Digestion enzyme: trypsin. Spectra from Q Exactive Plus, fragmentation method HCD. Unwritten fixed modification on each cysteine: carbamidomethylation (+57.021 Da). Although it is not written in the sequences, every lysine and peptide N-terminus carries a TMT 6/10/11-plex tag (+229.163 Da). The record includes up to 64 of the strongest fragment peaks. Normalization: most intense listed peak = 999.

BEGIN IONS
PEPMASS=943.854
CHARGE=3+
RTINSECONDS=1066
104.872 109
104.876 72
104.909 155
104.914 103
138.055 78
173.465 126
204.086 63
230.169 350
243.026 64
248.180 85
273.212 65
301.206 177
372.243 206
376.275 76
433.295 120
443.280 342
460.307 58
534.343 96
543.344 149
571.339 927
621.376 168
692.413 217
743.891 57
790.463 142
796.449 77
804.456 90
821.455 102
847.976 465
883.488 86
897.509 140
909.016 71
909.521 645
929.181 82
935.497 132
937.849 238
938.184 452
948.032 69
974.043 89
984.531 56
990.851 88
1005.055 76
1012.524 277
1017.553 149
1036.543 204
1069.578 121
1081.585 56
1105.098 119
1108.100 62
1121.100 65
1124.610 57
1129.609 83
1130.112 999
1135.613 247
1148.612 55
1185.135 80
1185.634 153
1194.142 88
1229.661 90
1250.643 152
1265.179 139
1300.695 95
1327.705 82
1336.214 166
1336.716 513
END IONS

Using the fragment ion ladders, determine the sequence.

Converting the precursor at m/z 943.854 (3+) to neutral mass gives 2828.540 Da.

y ladder as read from the C-terminus, with water plus a proton (19.018) as the base:
y1 376.275: +357.257 = K(+229.16)
y2 433.295: +57.020 = G
y3 534.343: +101.048 = T
y4 621.376: +87.033 = S
y5 692.413: +71.037 = A
y6 821.455: +129.042 = E
y7 935.497: +114.042 = N
y8 1036.543: +101.046 = T
y9 1135.613: +99.070 = V
y10 1250.643: +115.030 = D
Step from the final y ion to the whole peptide (MH+): 1578.90 = an unassigned stretch

b fragments, read from the N-terminus, starting with one proton (1.007):
b1 301.206: +300.199 = A with the terminal +229.16
b2 372.243: +71.037 = A
b3 443.280: +71.037 = A
b4 571.339: +128.059 = Q
b6 796.449: +225.110 = a gap that could be P + Q
b7 883.488: +87.039 = S
b8 1012.524: +129.036 = E

The complement of y 1250.643 lies 567.39 from b 1012.524: an unassigned stretch

The steps fix AAAQ[225.110]SE[567.39]DVTNEASTGK, where a mass stands for residues that they leave open.

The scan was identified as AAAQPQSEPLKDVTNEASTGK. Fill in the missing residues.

225.110 = PQ (calculated 225.111)
567.39 = PLK[+229.1629] (calculated 567.395)
The whole peptide comes to 2828.549 Da, against 2828.540 measured.

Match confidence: near certain
Peak assignments: 376.275: y1 +K, 433.295: y2 +G, 534.343: y3 +T, 621.376: y4 +S, 692.413: y5 +A, 821.455: y6 +E, 935.497: y7 +N, 1036.543: y8 +T, 1135.613: y9 +V, 1250.643: y10 +D, 804.456: y11^2+ +K, 909.521: y13^2+ +PL, 974.043: y14^2+ +E, 1017.553: y15^2+ +S, 1081.585: y16^2+ +Q, 1130.112: y17^2+ +P, 1194.142: y18^2+ +Q, 1229.661: y19^2+ +A, 1265.179: y20^2+ +A, 301.206: b1 +A, 372.243: b2 +A, 443.280: b3 +A, 571.339: b4 +Q, 796.449: b6 +PQ, 883.488: b7 +S, 1012.524: b8 +E, 790.463: b11^2+ +PLK, 847.976: b12^2+ +D, 897.509: b13^2+ +V, 948.032: b14^2+ +T, 1005.055: b15^2+ +N, 1069.578: b16^2+ +E, 1105.098: b17^2+ +A, 1148.612: b18^2+ +S, 1121.100: y17-H2O^2+, 1185.135: y18-H2O^2+, 1185.634: y18-NH3^2+, 273.212: a1, 543.344: a4, 984.531: a8, 937.849: precursor-H2O^3+, 938.184: precursor-NH3^3+, 230.169: tag ion